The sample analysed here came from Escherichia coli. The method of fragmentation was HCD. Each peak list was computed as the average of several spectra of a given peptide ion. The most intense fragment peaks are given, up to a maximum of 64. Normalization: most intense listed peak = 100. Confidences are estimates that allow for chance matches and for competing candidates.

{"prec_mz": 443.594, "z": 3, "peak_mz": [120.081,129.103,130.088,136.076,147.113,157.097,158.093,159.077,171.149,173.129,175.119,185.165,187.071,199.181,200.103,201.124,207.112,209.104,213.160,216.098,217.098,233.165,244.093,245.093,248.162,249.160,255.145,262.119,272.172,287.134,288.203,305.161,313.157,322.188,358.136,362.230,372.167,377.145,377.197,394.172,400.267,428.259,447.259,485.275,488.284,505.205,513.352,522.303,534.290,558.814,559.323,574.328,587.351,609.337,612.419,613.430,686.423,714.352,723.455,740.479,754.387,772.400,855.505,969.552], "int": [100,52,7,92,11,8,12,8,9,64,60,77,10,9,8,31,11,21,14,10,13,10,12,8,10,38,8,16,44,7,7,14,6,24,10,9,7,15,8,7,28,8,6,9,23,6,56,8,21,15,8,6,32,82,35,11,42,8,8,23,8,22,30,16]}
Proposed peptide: VIFNDQVIKPR
Estimated confidence: 99%
Modified residues: none | Molecular formula: C61H101N17O16 | Theoretical neutral mass: 1327.7612 Da | Backbone bonds with an ion: 9 of 10 | Source protein: Dimethyl sulfoxide reductase DmsA (dmsA, P18775) | Organism: Escherichia coli | Order not fixed by the main ion series: V1-I2
Explained peaks: imm(F) at 120.081; y1-NH3 at 158.093; y1 at 175.119; a2 at 185.165; b2 at 213.160; y2-NH3 at 255.145; y2 at 272.172; internal-NDQ at 358.136; y6-NH3^2 at 362.230; internal-FND at 377.145; y3 at 400.267; y7^2 at 428.259; y8^2 at 485.275; internal-FNDQ at 505.205; y4 at 513.352; y9^2 at 558.814; y9^2 iso1 at 559.323; y5 at 612.419; y5 iso1 at 613.430; y6-NH3 at 723.455; y6 at 740.479; y7 at 855.505; y8 at 969.552